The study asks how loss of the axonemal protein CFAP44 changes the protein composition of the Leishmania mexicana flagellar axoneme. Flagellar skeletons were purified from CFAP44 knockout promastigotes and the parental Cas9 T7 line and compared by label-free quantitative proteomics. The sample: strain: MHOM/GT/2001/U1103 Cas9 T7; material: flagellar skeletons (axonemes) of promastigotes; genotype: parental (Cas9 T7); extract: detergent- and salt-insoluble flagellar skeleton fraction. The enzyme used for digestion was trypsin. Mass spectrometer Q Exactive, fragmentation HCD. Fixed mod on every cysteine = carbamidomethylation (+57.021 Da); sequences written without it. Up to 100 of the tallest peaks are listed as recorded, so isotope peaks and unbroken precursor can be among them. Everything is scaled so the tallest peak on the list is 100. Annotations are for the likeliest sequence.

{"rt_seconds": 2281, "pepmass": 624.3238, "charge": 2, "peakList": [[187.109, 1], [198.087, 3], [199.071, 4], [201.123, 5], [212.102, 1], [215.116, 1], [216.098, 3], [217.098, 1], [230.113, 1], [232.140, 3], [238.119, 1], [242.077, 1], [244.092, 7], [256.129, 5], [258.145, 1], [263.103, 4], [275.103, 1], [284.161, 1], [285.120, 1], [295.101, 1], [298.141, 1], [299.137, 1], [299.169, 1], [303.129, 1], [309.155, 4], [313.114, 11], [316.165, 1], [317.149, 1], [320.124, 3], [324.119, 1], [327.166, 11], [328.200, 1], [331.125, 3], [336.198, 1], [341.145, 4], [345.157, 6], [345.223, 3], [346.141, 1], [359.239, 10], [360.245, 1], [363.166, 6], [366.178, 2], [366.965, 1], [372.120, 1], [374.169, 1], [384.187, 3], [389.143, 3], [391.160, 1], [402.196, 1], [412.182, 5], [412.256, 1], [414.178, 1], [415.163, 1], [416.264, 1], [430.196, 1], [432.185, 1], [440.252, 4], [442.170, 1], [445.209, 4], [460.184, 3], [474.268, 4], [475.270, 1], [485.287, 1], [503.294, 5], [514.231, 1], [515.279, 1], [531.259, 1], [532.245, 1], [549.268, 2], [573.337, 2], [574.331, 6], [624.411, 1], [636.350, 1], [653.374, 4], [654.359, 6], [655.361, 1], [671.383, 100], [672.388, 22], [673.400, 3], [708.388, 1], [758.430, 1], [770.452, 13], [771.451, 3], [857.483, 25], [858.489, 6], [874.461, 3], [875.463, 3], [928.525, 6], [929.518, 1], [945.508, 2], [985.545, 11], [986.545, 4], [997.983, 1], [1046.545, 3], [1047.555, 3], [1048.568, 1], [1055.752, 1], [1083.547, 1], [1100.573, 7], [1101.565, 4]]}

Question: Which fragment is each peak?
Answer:
m/z 187.109: int(SV)
m/z 198.087: int(GAS-H2O)
m/z 212.102: int(ASA-H2O)
m/z 215.116: y2-NH3
m/z 216.098: int(GAS)
m/z 230.113: int(ASA)
m/z 232.140: y2
m/z 238.119: int(PAS-H2O)
m/z 244.092: int(N[+0.9840]GA)
m/z 256.129: int(PAS)
m/z 258.145: int(ASV)
m/z 263.103: b2
m/z 284.161: int(SVP)
m/z 320.124: b3
m/z 327.166: int(PASA)
m/z 328.200: y3-NH3
m/z 331.125: int(N[+0.9840]GAS)
m/z 336.198: y7²⁺
m/z 345.223: y3
m/z 363.166: a4
m/z 391.160: b4
m/z 416.264: y4
m/z 440.252: int(PASAI)
m/z 460.184: b5-H2O
m/z 485.287: y5-H2O
m/z 503.294: y5
m/z 574.331: y6
m/z 653.374: y7-H2O
m/z 654.359: y7-NH3
m/z 655.361: y7-NH3+i
m/z 671.383: y7
m/z 672.388: y7+i
m/z 770.452: y8
m/z 771.451: y8+i
m/z 857.483: y9
m/z 858.489: y9+i
m/z 928.525: y10
m/z 985.545: y11
m/z 986.545: y11+i
m/z 1083.547: y12-NH3
m/z 1100.573: y12

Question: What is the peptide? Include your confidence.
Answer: FN[+0.9840]GASVPASAIGR [almost certain]

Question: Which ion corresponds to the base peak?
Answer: m/z 671.383: y7, the last 7 residues (PASAIGR), charge 1+.